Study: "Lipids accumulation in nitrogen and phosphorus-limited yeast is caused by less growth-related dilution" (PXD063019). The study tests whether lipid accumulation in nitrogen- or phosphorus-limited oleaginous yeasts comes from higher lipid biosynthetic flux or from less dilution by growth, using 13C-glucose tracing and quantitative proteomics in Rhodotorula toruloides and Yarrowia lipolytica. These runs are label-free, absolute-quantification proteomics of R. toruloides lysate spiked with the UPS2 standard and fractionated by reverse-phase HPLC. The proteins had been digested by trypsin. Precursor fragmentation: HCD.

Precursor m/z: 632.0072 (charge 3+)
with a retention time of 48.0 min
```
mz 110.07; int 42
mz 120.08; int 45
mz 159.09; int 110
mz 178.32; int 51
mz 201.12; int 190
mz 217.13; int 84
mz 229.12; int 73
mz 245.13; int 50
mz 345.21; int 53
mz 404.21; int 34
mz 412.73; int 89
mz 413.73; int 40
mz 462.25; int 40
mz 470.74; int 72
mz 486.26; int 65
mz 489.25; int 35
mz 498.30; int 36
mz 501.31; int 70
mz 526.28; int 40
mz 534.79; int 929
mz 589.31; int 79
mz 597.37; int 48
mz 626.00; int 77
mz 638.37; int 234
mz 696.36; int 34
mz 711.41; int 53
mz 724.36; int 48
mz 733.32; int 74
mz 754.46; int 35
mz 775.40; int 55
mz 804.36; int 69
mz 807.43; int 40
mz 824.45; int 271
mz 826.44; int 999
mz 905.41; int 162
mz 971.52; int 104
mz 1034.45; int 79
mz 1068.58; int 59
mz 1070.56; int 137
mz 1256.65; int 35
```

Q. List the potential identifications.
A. IRDIVNDPFWHRPTK (prob. 99%)

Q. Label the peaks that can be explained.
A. immonium H at 110.07 | immonium F at 120.08 | immonium W at 159.09 | int DI-CO at 201.12 | int PF-CO at 217.13 | int DI at 229.12 | int PF at 245.13 | y3 at 345.21 | y6-NH3(2+) at 404.21 | y6(2+) at 412.73 | b7(2+) at 413.73 | b8(2+) at 462.25 | y7(2+) at 486.26 | b4 at 498.30 | y4 at 501.31 | y8-NH3(2+) at 526.28 | y8(2+) at 534.79 | b5 at 597.37 | precursor-H2O(3+) at 626.00 | y5 at 638.37 | b6 at 711.41 | b12(2+) at 775.40 | y6 at 824.45 | b7 at 826.44 | y7 at 971.52 | y8 at 1068.58 | b9 at 1070.56 | b10 at 1256.65

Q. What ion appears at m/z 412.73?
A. The identity of the m/z 412.73 peak is y6(2+): the last 6 residues (WHRPTK), charge 2+.

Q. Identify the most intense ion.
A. That peak, m/z 826.44, is b7: the first 7 residues (IRDIVND), charge 1+.